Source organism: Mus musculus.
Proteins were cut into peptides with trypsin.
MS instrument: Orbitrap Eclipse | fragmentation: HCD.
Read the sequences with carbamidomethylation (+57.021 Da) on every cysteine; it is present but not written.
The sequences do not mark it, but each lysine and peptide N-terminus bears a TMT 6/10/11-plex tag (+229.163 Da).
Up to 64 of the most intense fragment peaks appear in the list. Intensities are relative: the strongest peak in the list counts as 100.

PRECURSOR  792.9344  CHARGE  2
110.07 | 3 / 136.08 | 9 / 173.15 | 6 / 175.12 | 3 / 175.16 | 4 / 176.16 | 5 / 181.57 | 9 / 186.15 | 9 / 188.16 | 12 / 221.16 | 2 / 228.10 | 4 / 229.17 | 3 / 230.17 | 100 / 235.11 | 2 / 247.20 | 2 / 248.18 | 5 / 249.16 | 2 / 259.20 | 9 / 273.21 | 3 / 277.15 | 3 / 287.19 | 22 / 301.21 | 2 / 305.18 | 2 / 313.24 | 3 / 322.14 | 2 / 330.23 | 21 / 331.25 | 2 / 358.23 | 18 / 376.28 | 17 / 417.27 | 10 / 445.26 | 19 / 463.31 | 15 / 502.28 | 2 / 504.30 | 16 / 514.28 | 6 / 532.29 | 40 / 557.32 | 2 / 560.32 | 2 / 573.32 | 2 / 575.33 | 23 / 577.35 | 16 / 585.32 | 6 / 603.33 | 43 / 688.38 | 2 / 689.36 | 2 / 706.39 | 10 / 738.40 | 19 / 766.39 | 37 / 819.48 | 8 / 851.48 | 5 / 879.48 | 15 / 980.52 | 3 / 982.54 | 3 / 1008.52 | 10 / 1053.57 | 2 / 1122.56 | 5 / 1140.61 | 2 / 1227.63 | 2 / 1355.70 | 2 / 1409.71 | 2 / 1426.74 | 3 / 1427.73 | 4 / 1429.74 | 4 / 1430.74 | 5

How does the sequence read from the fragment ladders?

From precursor m/z 792.9344 and charge 2+, the neutral mass comes to 1583.854 Da.

y series read C-terminus first; origin at water plus a proton (19.018):
y1 376.28: +357.26 = K(+229.16)
y2 463.31: +87.03 = S
y3 577.35: +114.04 = N
y4 706.39: +129.04 = E
y5 819.48: +113.09 = L/I
y6 982.54: +163.06 = Y
y7 1053.57: +71.03 = A
y8 1140.61: +87.04 = S
Subtracting the last y ion from MH+: 444.25 = a gap consistent with N + T, or Q + S, after taking off the terminal +229.16

b ladder from the N-terminus, baseline proton = 1.007:
b1 287.19: +286.18 = G with the terminal +229.16
b2 358.23: +71.04 = A
b3 445.26: +87.03 = S
b4 532.29: +87.03 = S
b5 603.33: +71.04 = A
b6 766.39: +163.06 = Y
b7 879.48: +113.09 = L/I
b8 1008.52: +129.04 = E
b9 1122.56: +114.04 = N
Mass difference, last b ion to MH+ minus H2O: 444.29 = a gap consistent with K(+229.16) + S

Peptide matched to the spectrum: GASSAYLENSK, computed mass 1583.856 Da. Note that the steps do not separate L from I.

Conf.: 99%
Labelled peaks:
  230.17 intact tag
  603.33 b5
  532.29 b4
  766.39 b6
  575.33 a5
  287.19 b1
  330.23 a2
  738.40 a6
  445.26 b3
  358.23 b2
  376.28 y1
  504.30 a4
  577.35 y3
  879.48 b7
  463.31 y2
  1008.52 b8
  706.39 y4
  417.27 a3
  136.08 Y immonium
  259.20 a1
  819.48 y5
  514.28 b4-H2O
  585.32 b5-H2O
  1122.56 b9
  851.48 a7
  982.54 y6
  980.52 a8
  277.15 YL internal
  688.38 y4-H2O
  560.32 y3-NH3
  322.14 SAY internal
  249.16 YL-CO internal
  1053.57 y7
  1140.61 y8
  235.11 AY internal
  689.36 y4-NH3